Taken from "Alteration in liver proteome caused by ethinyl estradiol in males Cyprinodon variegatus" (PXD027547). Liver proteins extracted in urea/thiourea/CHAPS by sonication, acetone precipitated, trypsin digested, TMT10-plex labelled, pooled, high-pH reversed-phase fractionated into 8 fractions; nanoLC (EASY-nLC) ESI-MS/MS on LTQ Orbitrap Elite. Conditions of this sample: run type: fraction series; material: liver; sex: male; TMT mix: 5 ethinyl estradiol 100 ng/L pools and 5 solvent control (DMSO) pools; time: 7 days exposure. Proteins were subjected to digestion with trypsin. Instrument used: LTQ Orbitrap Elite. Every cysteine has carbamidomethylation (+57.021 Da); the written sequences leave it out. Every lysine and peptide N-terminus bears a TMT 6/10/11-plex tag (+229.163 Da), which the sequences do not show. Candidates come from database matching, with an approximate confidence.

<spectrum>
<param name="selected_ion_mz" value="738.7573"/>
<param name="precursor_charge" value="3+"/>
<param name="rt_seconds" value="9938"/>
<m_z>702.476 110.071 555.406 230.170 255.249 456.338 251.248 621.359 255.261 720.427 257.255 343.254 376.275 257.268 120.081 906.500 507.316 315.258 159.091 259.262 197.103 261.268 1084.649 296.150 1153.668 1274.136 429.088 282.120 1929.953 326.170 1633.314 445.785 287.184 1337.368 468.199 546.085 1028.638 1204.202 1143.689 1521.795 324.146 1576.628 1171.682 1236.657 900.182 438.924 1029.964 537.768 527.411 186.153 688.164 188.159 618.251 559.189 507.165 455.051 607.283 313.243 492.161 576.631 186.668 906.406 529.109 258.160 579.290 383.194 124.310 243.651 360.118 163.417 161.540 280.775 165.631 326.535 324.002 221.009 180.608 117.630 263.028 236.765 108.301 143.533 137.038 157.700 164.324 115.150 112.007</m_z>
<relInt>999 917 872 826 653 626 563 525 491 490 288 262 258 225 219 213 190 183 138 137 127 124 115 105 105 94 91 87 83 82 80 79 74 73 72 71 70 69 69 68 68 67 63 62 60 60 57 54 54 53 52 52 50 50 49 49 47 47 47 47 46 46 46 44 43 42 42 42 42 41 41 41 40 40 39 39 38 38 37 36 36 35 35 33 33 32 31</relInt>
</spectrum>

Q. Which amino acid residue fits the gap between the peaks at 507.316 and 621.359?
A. Subtraction gives 114.043, which matches the residue mass of asparagine (N) (114.043).

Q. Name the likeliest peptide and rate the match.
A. ILVFPLDGSHWVNMK (prob. 99%)

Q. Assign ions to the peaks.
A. 110.071 (immonium H); 120.081 (immonium F); 159.091 (immonium W); 230.170 (cleaved tag); 282.120 (internal GSH); 296.150 (internal HW-CO); 315.258 (a1); 324.146 (internal HW); 326.170 (internal PLD); 343.254 (b1); 376.275 (y1); 383.194 (internal PLDG); 456.338 (b2); 468.199 (internal GSHW); 507.316 (y2); 527.411 (a3); 555.406 (b3); 607.283 (internal PLDGSH); 621.359 (y3); 702.476 (b4); 720.427 (y4); 906.500 (y5); 1143.689 (a9); 1171.682 (b9)

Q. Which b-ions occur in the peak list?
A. b1, b2, b3, b4 and b9.

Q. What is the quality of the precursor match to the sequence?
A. Theory gives m/z 738.7552; the error is then +2.9 ppm.